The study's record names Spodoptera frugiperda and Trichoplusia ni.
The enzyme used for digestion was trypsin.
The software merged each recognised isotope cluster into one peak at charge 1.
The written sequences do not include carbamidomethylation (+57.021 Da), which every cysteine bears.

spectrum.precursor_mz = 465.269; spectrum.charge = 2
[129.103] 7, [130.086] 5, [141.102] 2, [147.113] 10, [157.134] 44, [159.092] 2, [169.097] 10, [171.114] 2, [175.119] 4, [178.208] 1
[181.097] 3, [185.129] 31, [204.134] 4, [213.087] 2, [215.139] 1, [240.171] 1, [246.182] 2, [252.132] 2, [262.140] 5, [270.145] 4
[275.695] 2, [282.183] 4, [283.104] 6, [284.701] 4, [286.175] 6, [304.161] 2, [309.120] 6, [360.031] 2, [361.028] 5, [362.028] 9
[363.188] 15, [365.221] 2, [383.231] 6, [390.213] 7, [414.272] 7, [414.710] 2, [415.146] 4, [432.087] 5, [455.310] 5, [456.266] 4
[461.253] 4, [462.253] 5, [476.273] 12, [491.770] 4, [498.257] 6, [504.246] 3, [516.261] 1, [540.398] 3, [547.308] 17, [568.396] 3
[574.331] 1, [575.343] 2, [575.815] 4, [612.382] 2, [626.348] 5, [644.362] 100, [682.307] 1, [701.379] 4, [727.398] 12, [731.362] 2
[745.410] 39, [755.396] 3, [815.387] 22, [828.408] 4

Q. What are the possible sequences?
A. ALTPALTDK
Assignment confidence: very high

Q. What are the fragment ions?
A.
147.113,y(1)
262.140,y(2)
363.188,y(3)
476.273,y(4)
547.308,y(5)
644.362,y(6)
745.410,y(7)
185.129,b(2)
286.175,b(3)
383.231,b(4)
129.103,y(1)-18
130.086,y(1)-17
626.348,y(6)-18
727.398,y(7)-18
365.221,b(4)-18
157.134,a(2)
456.266,parent-18^2
141.102,int(PA-28)
169.097,int(PA)
215.139,int(LT)
252.132,int(TPA-18)
270.145,int(TPA)
282.183,int(PAL)
498.257,int(PALTD)

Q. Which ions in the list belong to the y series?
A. y1, y2, y3, y4, y5, y6 and y7.

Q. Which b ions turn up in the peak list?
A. b2, b3 and b4.

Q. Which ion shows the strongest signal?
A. m/z 644.362, ion y(6), the last 6 residues (PALTDK), charge 1+.

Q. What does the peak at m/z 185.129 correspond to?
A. The ion b(2) gives the peak at m/z 185.129; it corresponds to the first 2 residues (AL), charge 1+.